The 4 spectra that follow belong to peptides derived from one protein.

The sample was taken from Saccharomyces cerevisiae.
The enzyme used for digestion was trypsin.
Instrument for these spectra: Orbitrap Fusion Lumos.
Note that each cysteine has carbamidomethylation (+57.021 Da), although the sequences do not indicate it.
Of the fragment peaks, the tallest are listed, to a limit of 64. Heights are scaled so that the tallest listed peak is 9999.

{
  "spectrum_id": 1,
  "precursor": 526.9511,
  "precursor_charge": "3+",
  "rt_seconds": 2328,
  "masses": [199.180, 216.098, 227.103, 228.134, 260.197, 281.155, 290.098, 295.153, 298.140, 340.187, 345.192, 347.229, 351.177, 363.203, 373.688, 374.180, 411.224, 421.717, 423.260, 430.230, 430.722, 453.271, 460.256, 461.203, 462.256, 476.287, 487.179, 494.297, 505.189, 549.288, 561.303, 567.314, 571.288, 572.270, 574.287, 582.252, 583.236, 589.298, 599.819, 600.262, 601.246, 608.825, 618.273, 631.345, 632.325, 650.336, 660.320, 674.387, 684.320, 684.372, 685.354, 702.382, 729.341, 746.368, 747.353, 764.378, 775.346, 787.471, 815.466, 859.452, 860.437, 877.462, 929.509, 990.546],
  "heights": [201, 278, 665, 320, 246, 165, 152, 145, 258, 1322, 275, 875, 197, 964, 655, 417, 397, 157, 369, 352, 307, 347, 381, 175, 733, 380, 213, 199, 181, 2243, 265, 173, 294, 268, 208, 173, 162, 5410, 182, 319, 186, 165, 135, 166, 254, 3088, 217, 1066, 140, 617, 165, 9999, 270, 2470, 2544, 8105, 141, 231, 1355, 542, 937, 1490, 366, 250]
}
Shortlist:
#1 KYAPELLNTSDSLK 0.99
Peak identities: 216.098 int. NT; 227.103 int. PE; 228.134 int. LN; 260.197 y2; 290.098 int. SDS; 295.153 b5++; 298.140 int. APE; 340.187 int. PEL; 345.192 b3-H2O; 347.229 y3; 363.203 b3; 373.688 y7-H2O++; 374.180 y7-NH3++; 411.224 int. APEL; 430.230 y8-H2O++; 430.722 y8-NH3++; 453.271 int. PELL; 460.256 b4; 461.203 int. YAPE; 462.256 y4; 549.288 y5; 561.303 a5; 567.314 int. PELLN; 571.288 b5-H2O; 572.270 b5-NH3; 589.298 b5; 599.819 y11-H2O++; 608.825 y11++; 632.325 y6-H2O; 650.336 y6; 674.387 a6; 684.372 b6-H2O; 685.354 b6-NH3; 702.382 b6; 746.368 y7-H2O; 747.353 y7-NH3; 764.378 y7; 787.471 a7; 815.466 b7; 859.452 y8-H2O; 860.437 y8-NH3; 877.462 y8; 929.509 b8; 990.546 y9

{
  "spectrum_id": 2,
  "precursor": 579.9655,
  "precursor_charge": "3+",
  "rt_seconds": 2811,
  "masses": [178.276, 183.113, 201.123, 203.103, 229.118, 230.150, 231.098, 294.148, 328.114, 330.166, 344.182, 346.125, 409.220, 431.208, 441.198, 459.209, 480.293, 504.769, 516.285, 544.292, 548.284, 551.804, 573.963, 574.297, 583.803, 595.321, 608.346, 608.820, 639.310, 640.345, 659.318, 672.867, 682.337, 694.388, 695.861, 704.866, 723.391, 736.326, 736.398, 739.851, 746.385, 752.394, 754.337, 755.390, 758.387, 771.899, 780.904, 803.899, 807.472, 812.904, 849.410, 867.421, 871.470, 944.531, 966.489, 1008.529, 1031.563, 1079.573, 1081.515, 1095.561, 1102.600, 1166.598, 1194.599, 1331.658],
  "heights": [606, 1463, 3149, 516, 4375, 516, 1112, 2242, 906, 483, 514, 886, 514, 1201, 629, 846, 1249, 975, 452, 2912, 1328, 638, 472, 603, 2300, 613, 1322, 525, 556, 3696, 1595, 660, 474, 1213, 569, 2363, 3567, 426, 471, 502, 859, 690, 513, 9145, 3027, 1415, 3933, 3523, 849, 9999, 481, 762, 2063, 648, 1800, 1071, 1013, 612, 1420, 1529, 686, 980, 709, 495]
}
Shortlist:
#1 IDTELASHIVDLHM[Oxidation]K 0.99
Peak identities: 201.123 a2; 203.103 int. TE-CO; 229.118 b2; 230.150 y2-CH4SO; 231.098 int. TE; 294.148 y2; 328.114 int. DTE-H2O; 330.166 b3; 344.182 int. TEL; 346.125 int. DTE; 409.220 int. LASH; 431.208 y3; 441.198 b4-H2O; 459.209 b4; 480.293 y4-CH4SO; 504.769 y8++; 516.285 y9-CH4SO++; 544.292 y4; 548.284 y9++; 551.804 y10-CH4SO++; 573.963 precursor-H2O+++; 574.297 precursor-NH3+++; 583.803 y10++; 595.321 y5-CH4SO; 608.346 y11-CH4SO++; 640.345 y11++; 659.318 y5; 672.867 y12-CH4SO++; 694.388 y6-CH4SO; 695.861 y12-H2O++; 704.866 y12++; 723.391 y13-CH4SO++; 746.385 y13-H2O++; 755.390 y13++; 758.387 y6; 780.904 y14-CH4SO++; 803.899 y14-H2O++; 807.472 y7-CH4SO; 812.904 y14++; 849.410 b8-H2O; 867.421 b8; 871.470 y7; 944.531 y8-CH4SO; 1008.529 y8; 1031.563 y9-CH4SO; 1079.573 b10; 1095.561 y9; 1102.600 y10-CH4SO; 1166.598 y10; 1194.599 b11

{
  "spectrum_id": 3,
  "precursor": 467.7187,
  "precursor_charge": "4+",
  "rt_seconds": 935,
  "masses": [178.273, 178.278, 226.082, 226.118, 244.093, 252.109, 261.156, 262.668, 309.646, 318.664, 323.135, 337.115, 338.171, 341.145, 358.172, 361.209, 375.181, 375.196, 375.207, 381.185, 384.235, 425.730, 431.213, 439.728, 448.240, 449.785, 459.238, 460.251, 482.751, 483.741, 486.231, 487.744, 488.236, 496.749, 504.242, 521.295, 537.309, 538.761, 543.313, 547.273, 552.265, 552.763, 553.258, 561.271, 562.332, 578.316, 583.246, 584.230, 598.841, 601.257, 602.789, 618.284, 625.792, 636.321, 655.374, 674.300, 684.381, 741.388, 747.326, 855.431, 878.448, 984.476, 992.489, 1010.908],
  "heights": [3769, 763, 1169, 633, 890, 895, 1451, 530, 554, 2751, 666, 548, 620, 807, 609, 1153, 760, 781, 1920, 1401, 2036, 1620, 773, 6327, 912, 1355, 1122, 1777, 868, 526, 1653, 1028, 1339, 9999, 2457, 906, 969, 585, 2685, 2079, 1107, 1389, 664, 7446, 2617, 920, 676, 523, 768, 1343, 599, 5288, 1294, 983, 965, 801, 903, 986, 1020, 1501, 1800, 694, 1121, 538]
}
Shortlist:
#1 HNLRDLENEENENNK 0.99
Peak identities: 226.082 int. EN-H2O; 244.093 int. EN; 252.109 b2; 261.156 y2; 309.646 y5++; 318.664 b5++; 358.172 y3-NH3; 375.196 y3; 375.207 b6++; 384.235 int. NLR; 431.213 b7-NH3++; 439.728 b7++; 486.231 y4-H2O; 487.744 b8-H2O++; 488.236 b8-NH3++; 496.749 b8++; 504.242 y4; 521.295 b4; 552.265 b9-H2O++; 552.763 b9-H2O++ isotope; 561.271 b9++; 601.257 y5-NH3; 618.284 y5; 625.792 b10++; 636.321 b5; 674.300 b11-NH3++; 747.326 y6; 878.448 b7; 992.489 b8

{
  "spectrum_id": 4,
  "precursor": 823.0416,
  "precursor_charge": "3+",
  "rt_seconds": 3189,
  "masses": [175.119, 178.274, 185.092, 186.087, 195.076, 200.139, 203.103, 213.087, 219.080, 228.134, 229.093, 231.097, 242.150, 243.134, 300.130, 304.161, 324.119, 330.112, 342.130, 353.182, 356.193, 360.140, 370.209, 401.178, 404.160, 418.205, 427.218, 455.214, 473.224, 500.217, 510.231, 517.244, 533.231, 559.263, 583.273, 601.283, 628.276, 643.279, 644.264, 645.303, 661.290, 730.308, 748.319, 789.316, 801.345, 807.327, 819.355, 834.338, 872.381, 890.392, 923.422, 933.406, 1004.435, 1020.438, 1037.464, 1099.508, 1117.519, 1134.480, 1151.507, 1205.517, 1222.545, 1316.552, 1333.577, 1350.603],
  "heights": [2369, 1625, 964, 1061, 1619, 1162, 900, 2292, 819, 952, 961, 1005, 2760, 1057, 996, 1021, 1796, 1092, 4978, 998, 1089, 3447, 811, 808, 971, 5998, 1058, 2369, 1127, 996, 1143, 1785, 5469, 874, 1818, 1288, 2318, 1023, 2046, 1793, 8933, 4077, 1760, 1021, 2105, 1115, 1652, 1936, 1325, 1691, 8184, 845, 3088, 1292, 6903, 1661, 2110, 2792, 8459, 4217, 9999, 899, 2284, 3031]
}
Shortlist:
#1 ETELQM[Oxidation]AANLQANNVYQDNER 0.99
Peak identities: 175.119 y1; 186.087 int. AN; 200.139 int. NL-CO; 203.103 a2; 213.087 b2-H2O; 219.080 int. M[Oxidation]A; 228.134 int. NL; 229.093 int. NN; 231.097 b2; 242.150 int. LQ; 243.134 int. EL; 300.130 int. ANN; 304.161 y2; 342.130 b3-H2O; 356.193 int. NLQ; 360.140 b3; 370.209 int. AANL; 401.178 y3-NH3; 404.160 int. M[Oxidation]AAN; 418.205 y3; 455.214 b4-H2O; 473.224 b4; 510.231 y8-H2O++; 533.231 y4; 583.273 b5-H2O; 601.283 b5; 643.279 y5-H2O; 644.264 y5-NH3; 661.290 y5; 730.308 b6-H2O; 748.319 b6; 801.345 b7-H2O; 807.327 y6-NH3; 819.355 b7; 872.381 b8-H2O; 890.392 b8; 923.422 y7; 1004.435 b9; 1020.438 y8-NH3; 1037.464 y8; 1099.508 b10-H2O; 1117.519 b10; 1134.480 y9-NH3; 1151.507 y9; 1205.517 y10-NH3; 1222.545 y10; 1333.577 y11-NH3; 1350.603 y11

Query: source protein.
DNA replication licensing factor MCM6 (MCM6, P53091).

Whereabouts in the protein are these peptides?
KYAPELLNTSDSLK (191-204), ETELQMAANLQANNVYQDNER (479-499), IDTELASHIVDLHMK (723-737), HNLRDLENEENENNK (982-996).

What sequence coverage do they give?
covered=65; length=1017 residues; coverage=6%